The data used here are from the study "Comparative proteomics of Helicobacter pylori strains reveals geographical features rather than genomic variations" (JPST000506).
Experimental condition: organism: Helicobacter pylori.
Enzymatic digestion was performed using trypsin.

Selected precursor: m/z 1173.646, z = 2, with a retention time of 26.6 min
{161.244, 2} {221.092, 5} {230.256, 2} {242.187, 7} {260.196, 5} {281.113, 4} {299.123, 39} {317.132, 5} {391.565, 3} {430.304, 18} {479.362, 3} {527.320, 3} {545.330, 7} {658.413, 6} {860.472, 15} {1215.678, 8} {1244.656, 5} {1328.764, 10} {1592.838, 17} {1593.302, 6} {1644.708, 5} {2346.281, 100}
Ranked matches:
1. IKEEYQNLLELIDDLSGILK | highly likely, 90%
Backbone bonds with an ion: 6 of 19; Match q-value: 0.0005; Protein: DNA gyrase subunit A (gyrA, A0A438PU85); Measured neutral mass: 2345.277 Da; Order taken from the database: I1-K2, E3-L8, E10-I12, D13-S16, G17-I18, L19-K20
Peak labels:
{161.244, 2}[?] {221.092, 5}[?] {230.256, 2}[?] {242.187, 7}[b2+] {260.196, 5}[y2+] {281.113, 4}[?] {299.123, 39}[?] {317.132, 5}[?] {391.565, 3}[?] {430.304, 18}[y4+] {479.362, 3}[?] {527.320, 3}[?] {545.330, 7}[?] {658.413, 6}[?] {860.472, 15}[y8+] {1215.678, 8}[y11+] {1244.656, 5}[?] {1328.764, 10}[y12+] {1592.838, 17}[?] {1593.302, 6}[?] {1644.708, 5}[?] {2346.281, 100}[precursor+]